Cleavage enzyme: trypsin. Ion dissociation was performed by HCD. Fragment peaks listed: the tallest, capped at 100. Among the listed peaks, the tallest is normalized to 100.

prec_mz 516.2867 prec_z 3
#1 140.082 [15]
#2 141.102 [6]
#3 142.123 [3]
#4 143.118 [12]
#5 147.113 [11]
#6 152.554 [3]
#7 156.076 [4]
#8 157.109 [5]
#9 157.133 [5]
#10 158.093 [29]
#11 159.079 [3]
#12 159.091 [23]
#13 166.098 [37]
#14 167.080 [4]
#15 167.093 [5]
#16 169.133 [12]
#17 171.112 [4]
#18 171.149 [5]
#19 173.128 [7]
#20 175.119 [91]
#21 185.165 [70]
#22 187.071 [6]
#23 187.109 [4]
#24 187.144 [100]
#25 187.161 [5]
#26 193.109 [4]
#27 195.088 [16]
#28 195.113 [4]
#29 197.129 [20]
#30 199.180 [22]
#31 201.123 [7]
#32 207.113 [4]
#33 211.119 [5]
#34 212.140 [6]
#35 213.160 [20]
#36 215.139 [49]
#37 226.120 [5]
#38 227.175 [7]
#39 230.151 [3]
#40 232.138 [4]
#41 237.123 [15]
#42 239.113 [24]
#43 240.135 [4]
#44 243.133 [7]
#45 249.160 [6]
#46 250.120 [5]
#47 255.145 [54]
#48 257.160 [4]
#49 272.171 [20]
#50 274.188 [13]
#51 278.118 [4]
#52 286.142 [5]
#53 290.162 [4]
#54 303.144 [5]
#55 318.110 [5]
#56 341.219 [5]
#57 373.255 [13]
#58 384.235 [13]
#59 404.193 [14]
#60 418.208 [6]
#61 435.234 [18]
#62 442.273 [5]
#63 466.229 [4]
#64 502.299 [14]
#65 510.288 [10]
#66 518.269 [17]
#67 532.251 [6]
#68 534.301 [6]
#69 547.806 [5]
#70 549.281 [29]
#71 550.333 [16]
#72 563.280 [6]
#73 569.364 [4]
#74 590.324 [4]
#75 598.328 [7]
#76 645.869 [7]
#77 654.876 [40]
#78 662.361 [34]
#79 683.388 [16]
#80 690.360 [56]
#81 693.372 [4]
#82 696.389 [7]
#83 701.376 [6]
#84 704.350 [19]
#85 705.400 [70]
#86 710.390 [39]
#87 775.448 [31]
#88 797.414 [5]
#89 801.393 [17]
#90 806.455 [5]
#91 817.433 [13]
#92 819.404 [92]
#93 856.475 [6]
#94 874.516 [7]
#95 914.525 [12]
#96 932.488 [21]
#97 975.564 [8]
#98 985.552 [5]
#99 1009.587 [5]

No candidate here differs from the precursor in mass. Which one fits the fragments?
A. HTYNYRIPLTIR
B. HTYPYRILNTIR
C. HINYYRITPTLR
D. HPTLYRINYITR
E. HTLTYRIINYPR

E, namely HTLTYRIINYPR. A count of matched b and y ions gives 4 for A, 5 for B, 2 for C, 2 for D and 11 for E.

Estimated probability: 0.99
Annotated peaks:
- y1-H2O, 157.109
- y1-NH3, 158.093
- y1, 175.119
- a2, 211.119
- b2, 239.113
- y2-NH3, 255.145
- y2, 272.171
- int IIN, 341.219
- y3-NH3, 418.208
- y3, 435.234
- p-H2O^3, 510.288
- y4-NH3, 532.251
- int LTYR, 534.301
- y8^2, 547.806
- y4, 549.281
- y9^2, 598.328
- y10-H2O^2, 645.869
- y10^2, 654.876
- y5, 662.361
- y11-H2O^2, 696.389
- y11^2, 705.400
- y6, 775.448
- y7-NH3, 914.525